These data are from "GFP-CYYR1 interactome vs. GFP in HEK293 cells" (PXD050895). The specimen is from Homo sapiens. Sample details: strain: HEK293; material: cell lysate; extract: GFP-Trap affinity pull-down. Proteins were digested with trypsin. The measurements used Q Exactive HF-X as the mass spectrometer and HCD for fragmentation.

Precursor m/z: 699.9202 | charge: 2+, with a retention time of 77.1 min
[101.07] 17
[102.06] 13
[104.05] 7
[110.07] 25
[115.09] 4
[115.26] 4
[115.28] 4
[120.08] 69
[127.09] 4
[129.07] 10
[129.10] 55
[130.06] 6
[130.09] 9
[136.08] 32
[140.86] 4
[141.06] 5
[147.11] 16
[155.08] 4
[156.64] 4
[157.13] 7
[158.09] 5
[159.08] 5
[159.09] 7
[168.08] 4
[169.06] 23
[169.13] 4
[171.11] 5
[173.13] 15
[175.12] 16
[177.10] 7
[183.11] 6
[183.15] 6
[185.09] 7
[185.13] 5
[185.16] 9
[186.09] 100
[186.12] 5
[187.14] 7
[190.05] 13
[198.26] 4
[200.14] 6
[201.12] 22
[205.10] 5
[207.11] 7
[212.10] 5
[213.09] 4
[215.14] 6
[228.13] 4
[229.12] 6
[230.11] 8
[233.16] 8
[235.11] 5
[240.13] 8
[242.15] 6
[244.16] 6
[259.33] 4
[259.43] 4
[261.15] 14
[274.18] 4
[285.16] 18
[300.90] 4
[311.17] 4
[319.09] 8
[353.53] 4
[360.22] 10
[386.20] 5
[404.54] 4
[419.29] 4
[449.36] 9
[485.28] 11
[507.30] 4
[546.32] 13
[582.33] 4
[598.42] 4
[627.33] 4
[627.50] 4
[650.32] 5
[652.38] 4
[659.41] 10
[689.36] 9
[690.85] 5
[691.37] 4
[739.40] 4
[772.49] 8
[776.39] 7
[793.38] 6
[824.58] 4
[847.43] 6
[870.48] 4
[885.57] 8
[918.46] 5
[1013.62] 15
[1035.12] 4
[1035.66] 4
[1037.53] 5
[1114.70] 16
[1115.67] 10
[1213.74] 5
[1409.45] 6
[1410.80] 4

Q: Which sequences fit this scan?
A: GQVTGALLLSVVGGK
Chance of being right: 99%

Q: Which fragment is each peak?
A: y1 +K at 147.11; y3 +GG at 261.15; y4 +V at 360.22; y6 +SV at 546.32; y7 +L at 659.41; y8 +L at 772.49; y9 +L at 885.57; y11 +GA at 1013.62; y13 +VT at 1213.74; b2 +GQ at 186.09; b3 +V at 285.16; b4 +T at 386.20; y1-H2O at 129.10; y1-NH3 at 130.09; y2-H2O at 186.12; b2-H2O at 168.08; b2-NH3 at 169.06; a2 at 158.09; int. TGA-H2O at 212.10; int. TGA at 230.11; int. GAL at 242.15; immonium Q at 101.07

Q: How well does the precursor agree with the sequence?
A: Since the calculated m/z is 699.9194, the error works out to +1.2 ppm.

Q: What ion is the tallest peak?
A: The signal at m/z 186.09 is annotated b2: the first 2 residues (GQ), charge 1+.

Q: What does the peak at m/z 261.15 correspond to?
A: m/z 261.15 represents y3, namely the last 3 residues (GGK), charge 1+.